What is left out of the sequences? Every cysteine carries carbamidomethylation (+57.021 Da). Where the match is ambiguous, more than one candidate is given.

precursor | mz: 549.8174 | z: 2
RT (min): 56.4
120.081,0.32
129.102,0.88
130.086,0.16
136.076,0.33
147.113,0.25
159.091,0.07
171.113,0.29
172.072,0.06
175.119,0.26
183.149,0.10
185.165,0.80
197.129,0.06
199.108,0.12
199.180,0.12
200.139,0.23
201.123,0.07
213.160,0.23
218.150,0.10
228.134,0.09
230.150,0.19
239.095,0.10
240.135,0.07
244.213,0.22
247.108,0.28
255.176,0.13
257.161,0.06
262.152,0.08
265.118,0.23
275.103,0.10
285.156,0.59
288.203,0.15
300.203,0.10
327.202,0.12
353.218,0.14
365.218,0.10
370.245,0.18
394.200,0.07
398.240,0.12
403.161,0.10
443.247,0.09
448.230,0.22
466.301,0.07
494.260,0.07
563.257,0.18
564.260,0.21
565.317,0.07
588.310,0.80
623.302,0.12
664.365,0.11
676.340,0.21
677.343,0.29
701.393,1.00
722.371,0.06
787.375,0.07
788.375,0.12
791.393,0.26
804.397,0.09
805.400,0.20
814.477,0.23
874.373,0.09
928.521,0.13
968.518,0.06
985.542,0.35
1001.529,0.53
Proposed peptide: IGNIIGNELR
Probability correct: 0.99
Could also be: none
Formula: C47H83N15O15; Calculated monoisotopic mass: 1097.6193 Da; Mass error: +0.9 ppm; Matched intensity: 32%; Bond coverage: 7 of 9; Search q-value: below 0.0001; Protein match: Coronin (EHI_122800, C4M5M6)
Peak identities: 701.393: y6; 588.310: y5; 285.156: b3; 985.542: y9; 171.113: b2; 175.119: y1; 814.477: y7; 370.245: a4; 288.203: y2; 928.521: y8; 398.240: b4; 968.518: y9-17; 257.161: a3
Looks chimeric with: EYQLDWSR, 2+, precursor 548.76. Ions: 262.152: y2; 448.230: y3; 563.257: y4; 676.340: y5; 804.397: y6

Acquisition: Sampled organism(s): Entamoeba histolytica HM-1:IMSS. Sample details: strain: HM-1:IMSS; material: trophozoites; genotype: HA-EhRacM overexpression; treatment: DSP crosslinking; medium: BIS medium; extract: anti-HA co-immunoprecipitation eluate. Enzyme used for proteolysis: trypsin. Data were collected on Orbitrap Fusion Lumos.